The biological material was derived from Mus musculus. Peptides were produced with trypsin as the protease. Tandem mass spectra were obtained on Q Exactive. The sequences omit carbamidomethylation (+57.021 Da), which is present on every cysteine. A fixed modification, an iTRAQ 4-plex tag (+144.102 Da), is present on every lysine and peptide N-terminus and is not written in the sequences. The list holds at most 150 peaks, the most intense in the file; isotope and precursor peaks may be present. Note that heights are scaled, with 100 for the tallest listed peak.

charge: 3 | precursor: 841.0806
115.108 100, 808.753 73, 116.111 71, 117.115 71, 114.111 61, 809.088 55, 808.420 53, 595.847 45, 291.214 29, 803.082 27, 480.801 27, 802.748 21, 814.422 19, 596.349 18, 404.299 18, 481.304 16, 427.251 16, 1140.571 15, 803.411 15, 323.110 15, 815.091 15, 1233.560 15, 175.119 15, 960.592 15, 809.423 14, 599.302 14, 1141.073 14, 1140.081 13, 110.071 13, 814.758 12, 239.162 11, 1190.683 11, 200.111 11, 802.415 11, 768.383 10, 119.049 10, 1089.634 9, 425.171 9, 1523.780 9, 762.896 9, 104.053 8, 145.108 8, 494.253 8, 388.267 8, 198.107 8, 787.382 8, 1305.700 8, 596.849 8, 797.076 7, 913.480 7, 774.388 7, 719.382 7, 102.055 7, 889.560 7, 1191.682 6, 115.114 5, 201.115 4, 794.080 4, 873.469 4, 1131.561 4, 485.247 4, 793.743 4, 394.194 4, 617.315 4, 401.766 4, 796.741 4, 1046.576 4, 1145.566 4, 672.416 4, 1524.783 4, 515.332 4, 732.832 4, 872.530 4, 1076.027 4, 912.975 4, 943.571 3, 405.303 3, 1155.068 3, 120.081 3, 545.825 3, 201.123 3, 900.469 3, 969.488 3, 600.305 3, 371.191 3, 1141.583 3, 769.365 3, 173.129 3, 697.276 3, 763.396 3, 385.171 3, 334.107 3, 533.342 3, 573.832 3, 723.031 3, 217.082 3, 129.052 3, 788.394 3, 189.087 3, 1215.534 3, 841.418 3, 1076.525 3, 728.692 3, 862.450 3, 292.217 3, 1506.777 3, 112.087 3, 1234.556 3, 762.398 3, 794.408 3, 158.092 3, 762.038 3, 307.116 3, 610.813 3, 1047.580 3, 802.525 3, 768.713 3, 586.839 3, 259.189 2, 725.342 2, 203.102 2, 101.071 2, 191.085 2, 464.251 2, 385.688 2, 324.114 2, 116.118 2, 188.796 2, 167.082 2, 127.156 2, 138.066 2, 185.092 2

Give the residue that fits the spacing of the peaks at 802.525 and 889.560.
A gap of 87.035 fits serine (S), residue mass 87.032.

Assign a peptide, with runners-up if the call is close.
{"RGS[Phospho]GDTSISMDTEASIREIK": 0.95}

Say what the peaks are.
imm. E	102.055
imm. M	104.053
imm. R-NH3	112.087
reporter ion	114.111
reporter ion	115.108
reporter ion	115.114
reporter ion	116.111
reporter ion	116.118
reporter ion	117.115
cleaved tag	145.108
internal-SI-CO	173.129
internal-TS	189.087
internal-SI	201.123
internal-DT	217.082
y1	291.214
y1 isotope	292.217
internal-SMD	334.107
b7-H3PO4 2+	394.194
y5 2+	401.766
y2	404.299
y2 isotope	405.303
b3-H3PO4	427.251
y7 2+	480.801
y7 2+ isotope	481.304
b9-H3PO4 2+	494.253
y3-H2O	515.332
y3	533.342
y9-H2O 2+	586.839
y9 2+	595.847
y9 2+ isotope	596.349
y9 2+ 2nd isotope	596.849
b5-H3PO4	599.302
b5-H3PO4 isotope	600.305
y4-NH3	672.416
b5	697.276
y12 2+	762.398
b7-H3PO4	787.382
y5	802.525
precursor-H3PO4 3+	808.420
precursor-H3PO4 3+ isotope	808.753
precursor-H3PO4 3+ 2nd isotope	809.088
precursor-H3PO4 3+ 3rd isotope	809.423
y14 2+	862.450
y6-NH3	872.530
y6	889.560
b8-H3PO4	900.469
y15 2+	912.975
y15 2+ isotope	913.480
y7-NH3	943.571
y7	960.592
y8	1089.634
y9	1190.683
y9 isotope	1191.682
b11-H3PO4	1233.560
b11-H3PO4 isotope	1234.556
y10	1305.700
y12	1523.780
y12 isotope	1524.783